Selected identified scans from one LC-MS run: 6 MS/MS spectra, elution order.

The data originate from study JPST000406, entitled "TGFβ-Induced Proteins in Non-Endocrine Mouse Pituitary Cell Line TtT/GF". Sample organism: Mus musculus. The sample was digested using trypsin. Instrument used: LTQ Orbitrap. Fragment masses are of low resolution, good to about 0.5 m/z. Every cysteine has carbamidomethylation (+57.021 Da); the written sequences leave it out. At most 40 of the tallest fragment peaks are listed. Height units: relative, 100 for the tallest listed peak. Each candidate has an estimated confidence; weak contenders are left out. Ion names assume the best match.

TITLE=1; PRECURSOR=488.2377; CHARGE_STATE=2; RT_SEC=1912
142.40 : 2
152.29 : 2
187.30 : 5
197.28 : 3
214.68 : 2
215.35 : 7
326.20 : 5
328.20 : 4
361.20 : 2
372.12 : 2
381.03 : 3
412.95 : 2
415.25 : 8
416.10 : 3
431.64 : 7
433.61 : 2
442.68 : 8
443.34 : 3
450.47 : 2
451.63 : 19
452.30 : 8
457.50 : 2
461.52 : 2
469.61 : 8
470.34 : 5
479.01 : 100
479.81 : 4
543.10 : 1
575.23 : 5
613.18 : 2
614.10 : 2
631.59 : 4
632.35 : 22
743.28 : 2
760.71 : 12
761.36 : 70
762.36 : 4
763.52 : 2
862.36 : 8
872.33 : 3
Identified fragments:
  479.01 parent-H2O^2+
  761.36 y6
  632.35 y5
  862.36 y7
  415.25 y3
  431.64 y7^2+
  575.23 y4
  326.20 b3-H2O
  187.30 a2
  762.36 y6 isotope
  328.20 y2
  416.10 y3 isotope
  197.28 b2-H2O
  743.28 y6-H2O
Rank 1: LTEGCSFR[+6.0201], firm, 99%

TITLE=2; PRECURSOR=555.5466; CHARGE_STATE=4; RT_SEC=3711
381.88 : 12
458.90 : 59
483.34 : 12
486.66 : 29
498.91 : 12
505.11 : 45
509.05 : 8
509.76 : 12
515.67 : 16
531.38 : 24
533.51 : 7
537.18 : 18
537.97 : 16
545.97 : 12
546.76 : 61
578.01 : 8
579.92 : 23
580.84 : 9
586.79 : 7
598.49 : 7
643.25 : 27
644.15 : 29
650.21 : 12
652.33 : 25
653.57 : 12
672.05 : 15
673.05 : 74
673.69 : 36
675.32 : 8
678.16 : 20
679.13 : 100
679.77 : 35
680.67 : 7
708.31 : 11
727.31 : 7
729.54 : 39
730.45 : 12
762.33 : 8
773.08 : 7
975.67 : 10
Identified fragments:
  679.13 y18^3+ or b13-H2O^2+
  458.90 y8^2+ or b13^3+
  729.54 y13^2+
  643.25 b12-H2O^2+
  652.33 b12^2+
  531.38 b10^2+
  579.92 y10^2+
  672.05 y12-H2O^2+
  381.88 b7^2+
  650.21 y17^3+
  708.31 y6
  975.67 b18-H2O^2+
  762.33 b7
  675.32 b6
  586.79 b16^3+
  773.08 y14^2+
Rank 1: AISHEHSPSDLEAHFVPLVK[+6.0201], firm, 99%

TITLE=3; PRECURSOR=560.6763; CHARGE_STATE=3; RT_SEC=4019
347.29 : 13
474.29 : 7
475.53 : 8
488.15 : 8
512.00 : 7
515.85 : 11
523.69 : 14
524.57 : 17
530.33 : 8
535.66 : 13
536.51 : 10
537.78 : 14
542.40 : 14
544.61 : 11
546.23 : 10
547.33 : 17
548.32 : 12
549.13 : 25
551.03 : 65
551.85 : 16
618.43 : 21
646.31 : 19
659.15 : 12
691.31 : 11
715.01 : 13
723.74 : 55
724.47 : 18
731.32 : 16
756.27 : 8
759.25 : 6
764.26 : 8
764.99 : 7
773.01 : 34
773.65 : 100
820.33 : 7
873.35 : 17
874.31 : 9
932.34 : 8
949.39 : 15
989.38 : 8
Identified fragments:
  773.65 y13^2+
  723.74 y12^2+
  618.43 y5
  547.33 y4
  731.32 y6
  949.39 b8
  715.01 y12-H2O^2+
  691.31 b6
  546.23 b5-NH3
  530.33 y4-NH3
  475.53 b8^2+
  989.38 y8
  820.33 b7
Rank 1: K[+6.0201]VESLQEEIAFLK[+6.0201]K[+6.0201], firm, 99%

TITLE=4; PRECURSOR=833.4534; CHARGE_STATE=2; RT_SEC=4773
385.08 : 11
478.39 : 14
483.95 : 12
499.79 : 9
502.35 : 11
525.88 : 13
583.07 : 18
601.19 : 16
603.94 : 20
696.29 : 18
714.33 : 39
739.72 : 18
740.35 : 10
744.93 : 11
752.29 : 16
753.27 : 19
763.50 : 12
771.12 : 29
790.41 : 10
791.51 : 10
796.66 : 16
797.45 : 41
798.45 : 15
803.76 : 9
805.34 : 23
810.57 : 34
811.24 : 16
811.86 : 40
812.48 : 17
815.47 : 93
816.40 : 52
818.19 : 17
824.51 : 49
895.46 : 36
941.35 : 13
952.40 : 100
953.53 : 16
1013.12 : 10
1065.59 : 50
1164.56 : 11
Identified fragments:
  952.40 y9
  1065.59 y10
  824.51 parent-H2O^2+
  714.33 b7
  895.46 y8
  753.27 b8-H2O
  583.07 y11^2+ or b6-H2O
  696.29 b7-H2O
  953.53 y9 isotope
  601.19 b6
  502.35 b5
  1164.56 y11
  385.08 b4-H2O
  740.35 y14^2+
Rank 1: SVTDVVIGPLCTSVGR[+6.0201], good, 90%

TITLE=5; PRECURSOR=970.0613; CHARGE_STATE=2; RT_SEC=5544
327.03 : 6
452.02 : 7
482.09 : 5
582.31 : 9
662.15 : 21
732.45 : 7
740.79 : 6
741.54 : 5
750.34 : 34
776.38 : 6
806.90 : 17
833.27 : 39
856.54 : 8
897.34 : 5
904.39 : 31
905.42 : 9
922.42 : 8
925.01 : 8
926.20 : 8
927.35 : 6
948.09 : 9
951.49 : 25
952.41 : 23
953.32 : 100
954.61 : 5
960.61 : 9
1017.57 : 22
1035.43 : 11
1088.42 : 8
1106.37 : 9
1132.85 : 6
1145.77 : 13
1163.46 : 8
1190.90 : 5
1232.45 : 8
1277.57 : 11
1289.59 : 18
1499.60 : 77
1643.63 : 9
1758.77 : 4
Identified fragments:
  1499.60 y16
  833.27 y8
  750.34 y16^2+
  904.39 y9
  1017.57 y10 or b11-H2O
  662.15 y6
  1289.59 y14
  806.90 y17^2+
  1035.43 b11
  1277.57 b14
  1106.37 b12
  1643.63 b18
  960.61 parent-H2O^2+
  1163.46 b13
  922.42 b10
  856.54 y18^2+
  1232.45 y13
  452.02 y4
  327.03 b3
  1758.77 b19
Rank 1: INVLPLGSGAIAGNPLGVDR[+6.0201], firm, 99%

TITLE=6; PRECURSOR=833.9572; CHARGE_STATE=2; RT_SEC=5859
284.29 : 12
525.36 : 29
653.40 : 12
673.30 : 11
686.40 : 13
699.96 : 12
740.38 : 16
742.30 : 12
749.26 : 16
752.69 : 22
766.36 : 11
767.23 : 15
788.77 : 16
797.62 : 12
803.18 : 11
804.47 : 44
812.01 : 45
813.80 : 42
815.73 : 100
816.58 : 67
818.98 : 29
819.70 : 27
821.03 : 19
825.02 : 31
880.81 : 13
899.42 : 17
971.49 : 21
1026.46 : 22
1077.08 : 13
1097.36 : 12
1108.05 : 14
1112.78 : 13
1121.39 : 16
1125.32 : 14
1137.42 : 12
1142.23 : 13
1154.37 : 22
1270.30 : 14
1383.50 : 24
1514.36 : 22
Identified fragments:
  825.02 parent-H2O^2+
  525.36 y4
  1383.50 b12
  1026.46 y8
  1154.37 y9
  1514.36 b13
  749.26 y6-NH3 or y12^2+
  1270.30 b11
  1125.32 b10-NH3
  1142.23 b10
  1137.42 y9-NH3
  653.40 y5
  766.36 y6
Rank 1: AVQTLQMELQQIMK[+6.0201], firm, 99%